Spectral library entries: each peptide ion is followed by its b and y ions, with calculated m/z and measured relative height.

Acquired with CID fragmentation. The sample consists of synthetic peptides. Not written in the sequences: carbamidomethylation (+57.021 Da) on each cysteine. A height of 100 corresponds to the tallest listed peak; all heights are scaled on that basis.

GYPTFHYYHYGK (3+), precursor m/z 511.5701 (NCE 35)
(147.113 1%) "y1"
(184.102 1%) "y3^2"
(204.134 1%) "y2"
(221.092 100%) "b2"
(252.632 1%) "y4^2"
(318.145 2%) "b3"
(334.164 1%) "y5^2"
(352.164 1%) "b6^2"
(367.198 2%) "y3"
(415.695 3%) "y6^2"
(419.193 3%) "b4"
(433.695 3%) "b7^2"
(484.225 5%) "y7^2"
(504.257 3%) "y4"
(515.227 1%) "b8^2"
(557.759 9%) "y8^2"
(566.261 1%) "b5"
(583.756 3%) "b9^2"
(608.283 22%) "y9^2"
(665.288 1%) "b10^2"
(667.320 2%) "y5"
(703.320 5%) "b6"
(830.383 1%) "y6"
(967.442 1%) "y7"
(1029.447 1%) "b8"
(1114.510 1%) "y8"

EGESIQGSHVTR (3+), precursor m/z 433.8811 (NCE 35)
(175.119 6%) "y1"
(187.071 11%) "b2"
(188.121 1%) "y3^2"
(256.651 3%) "y4^2"
(276.167 3%) "y2"
(300.167 3%) "y5^2"
(316.114 4%) "b3"
(328.677 28%) "y6^2"
(375.235 4%) "y3"
(392.707 51%) "y7^2"
(403.146 5%) "b4"
(449.249 22%) "y8^2"
(463.204 2%) "b9^2"
(492.765 100%) "y9^2"
(512.294 3%) "y4"
(512.738 3%) "b10^2"
(516.230 2%) "b5"
(557.286 15%) "y10^2"
(563.262 4%) "b11^2"
(585.797 17%) "y11^2"
(599.326 2%) "y5"
(644.289 1%) "b6"
(656.347 4%) "y6"
(701.310 1%) "b7"
(784.406 2%) "y7"

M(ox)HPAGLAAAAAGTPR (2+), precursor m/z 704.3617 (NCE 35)
(272.172 2%) "y2"
(285.102 18%) "b2"
(322.180 1%) "y7^2"
(373.219 1%) "y3"
(382.154 4%) "b3"
(383.189 1%) "b8^2"
(393.217 1%) "y9^2"
(418.708 1%) "b9^2"
(430.241 2%) "y4"
(453.191 3%) "b4"
(454.226 2%) "b10^2"
(478.270 3%) "y11^2"
(501.278 5%) "y5"
(510.213 3%) "b5"
(518.256 3%) "b12^2"
(562.315 13%) "y13^2"
(572.315 6%) "y6"
(617.306 3%) "b14^2"
(623.297 10%) "b6"
(643.352 8%) "y7"
(714.389 8%) "y8"
(765.371 5%) "b8"
(785.426 14%) "y9"
(836.408 3%) "b9"
(898.510 5%) "y10"
(907.445 4%) "b10"
(955.532 10%) "y11"
(978.483 3%) "b11"
(1026.569 4%) "y12"
(1035.504 2%) "b12"
(1123.622 100%) "y13"
(1136.552 2%) "b13"
(1233.604 2%) "b14"
(1260.681 4%) "y14"